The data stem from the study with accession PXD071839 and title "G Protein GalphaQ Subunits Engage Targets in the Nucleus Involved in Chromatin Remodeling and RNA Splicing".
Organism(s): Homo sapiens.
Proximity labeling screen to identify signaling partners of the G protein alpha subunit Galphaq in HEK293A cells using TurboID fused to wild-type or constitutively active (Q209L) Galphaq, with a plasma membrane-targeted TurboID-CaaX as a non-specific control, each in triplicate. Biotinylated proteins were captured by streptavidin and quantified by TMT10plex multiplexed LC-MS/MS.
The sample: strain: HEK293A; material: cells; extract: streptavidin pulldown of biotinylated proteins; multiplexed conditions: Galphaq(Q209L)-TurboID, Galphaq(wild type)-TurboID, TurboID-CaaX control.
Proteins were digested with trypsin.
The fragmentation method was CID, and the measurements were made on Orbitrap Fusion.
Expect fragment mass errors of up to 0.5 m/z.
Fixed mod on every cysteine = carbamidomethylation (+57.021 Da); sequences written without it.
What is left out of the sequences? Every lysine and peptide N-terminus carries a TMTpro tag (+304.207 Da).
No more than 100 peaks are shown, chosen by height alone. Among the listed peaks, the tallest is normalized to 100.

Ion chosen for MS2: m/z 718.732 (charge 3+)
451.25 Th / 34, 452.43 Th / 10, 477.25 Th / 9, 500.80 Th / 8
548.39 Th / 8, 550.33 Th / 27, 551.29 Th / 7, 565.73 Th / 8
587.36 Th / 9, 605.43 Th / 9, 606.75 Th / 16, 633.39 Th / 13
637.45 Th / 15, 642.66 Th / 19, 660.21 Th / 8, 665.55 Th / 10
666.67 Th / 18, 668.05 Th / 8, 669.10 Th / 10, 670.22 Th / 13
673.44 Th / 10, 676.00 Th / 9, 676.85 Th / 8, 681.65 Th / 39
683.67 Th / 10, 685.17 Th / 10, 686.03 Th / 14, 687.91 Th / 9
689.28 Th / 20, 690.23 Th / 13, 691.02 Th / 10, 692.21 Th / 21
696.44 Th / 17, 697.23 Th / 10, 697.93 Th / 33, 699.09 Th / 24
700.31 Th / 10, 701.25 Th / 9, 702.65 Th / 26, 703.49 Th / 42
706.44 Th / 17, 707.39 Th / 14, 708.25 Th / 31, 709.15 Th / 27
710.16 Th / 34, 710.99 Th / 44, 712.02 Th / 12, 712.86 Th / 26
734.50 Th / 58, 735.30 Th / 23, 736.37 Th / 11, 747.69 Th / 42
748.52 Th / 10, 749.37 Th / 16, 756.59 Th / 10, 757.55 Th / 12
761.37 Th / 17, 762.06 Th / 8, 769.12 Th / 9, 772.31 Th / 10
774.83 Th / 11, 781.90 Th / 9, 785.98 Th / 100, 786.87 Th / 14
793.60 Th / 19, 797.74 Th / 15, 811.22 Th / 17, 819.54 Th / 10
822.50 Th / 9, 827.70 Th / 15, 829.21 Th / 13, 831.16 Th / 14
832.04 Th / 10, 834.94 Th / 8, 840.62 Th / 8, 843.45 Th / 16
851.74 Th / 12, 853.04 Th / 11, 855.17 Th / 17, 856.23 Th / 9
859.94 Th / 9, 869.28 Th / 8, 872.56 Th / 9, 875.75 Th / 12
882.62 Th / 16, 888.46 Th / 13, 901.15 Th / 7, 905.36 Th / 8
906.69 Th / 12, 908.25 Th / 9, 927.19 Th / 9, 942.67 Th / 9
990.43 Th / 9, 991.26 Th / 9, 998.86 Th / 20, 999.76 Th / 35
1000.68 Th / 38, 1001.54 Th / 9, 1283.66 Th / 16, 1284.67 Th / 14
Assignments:
- y1 +K, 451.25
- y3 +SV, 637.45
- y4 +P, 734.50
- y6 +AH, 942.67
- b3 +SMF, 670.22
- b6 +SDQ, 1000.68
- b9 +VLA, 1283.66
- b10(2+) +H, 710.99
- y2 or b7(2+), 550.33
- y1 iso1, 452.43
- y4 iso1, 735.30
- b6 iso1, 1001.54
- b9 iso1, 1284.67
Proposed sequence: SMFSDQVLAHPSVK (99%)
PTMs: only the fixed ones; Formula: C84[13C]14H158N20[15N]4O27S; Matched intensity: 19%; Cleavages seen: 7 of 13; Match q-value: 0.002; Protein: Tuftelin-interacting protein 11 (TFIP11, Q9UBB9); Protein's organism: Homo sapiens; Neutral mass: 2153.174 Da